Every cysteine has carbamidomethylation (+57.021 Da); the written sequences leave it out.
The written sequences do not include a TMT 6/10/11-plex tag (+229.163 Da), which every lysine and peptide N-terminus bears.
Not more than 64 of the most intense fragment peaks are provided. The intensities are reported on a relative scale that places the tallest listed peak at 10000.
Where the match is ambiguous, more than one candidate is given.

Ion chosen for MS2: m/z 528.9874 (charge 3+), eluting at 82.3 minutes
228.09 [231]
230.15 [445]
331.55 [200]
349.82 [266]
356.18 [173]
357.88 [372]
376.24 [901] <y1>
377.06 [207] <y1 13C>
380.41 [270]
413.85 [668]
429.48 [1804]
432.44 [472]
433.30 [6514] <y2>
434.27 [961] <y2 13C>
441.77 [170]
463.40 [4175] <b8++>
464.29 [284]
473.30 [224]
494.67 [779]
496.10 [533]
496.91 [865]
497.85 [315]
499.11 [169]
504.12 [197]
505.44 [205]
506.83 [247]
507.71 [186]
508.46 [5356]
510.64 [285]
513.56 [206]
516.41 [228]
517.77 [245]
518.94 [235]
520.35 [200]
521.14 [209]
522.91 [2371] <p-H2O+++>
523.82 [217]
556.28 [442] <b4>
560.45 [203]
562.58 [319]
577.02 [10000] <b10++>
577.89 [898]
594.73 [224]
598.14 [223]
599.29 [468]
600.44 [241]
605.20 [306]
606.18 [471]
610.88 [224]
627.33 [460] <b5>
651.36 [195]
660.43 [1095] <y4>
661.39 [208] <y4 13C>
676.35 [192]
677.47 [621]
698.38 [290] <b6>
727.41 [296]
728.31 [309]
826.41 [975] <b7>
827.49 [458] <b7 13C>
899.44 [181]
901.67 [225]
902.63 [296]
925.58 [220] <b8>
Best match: TGPAAAQVQVGK (almost certain)
Calculated monoisotopic mass: 1583.9401 Da
Precursor error: +0.2 ppm
Share of listed intensity explained: 57%
Backbone bonds with an ion: 7 of 11
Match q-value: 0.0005
Protein: Treacle protein (TCOF1, Q13428)
Residues: 459-470
Protein's organism: Homo sapiens
Order not shown by the fragments: T1-A4, Q9-V10

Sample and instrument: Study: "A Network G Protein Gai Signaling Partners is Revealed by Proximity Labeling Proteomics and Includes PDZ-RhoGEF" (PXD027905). Biological source: Homo sapiens. Enzyme used for proteolysis: trypsin. The mass spectrometer used was Orbitrap Fusion, with CID as the fragmentation method. Fragment masses are of low resolution, good to about 0.5 m/z.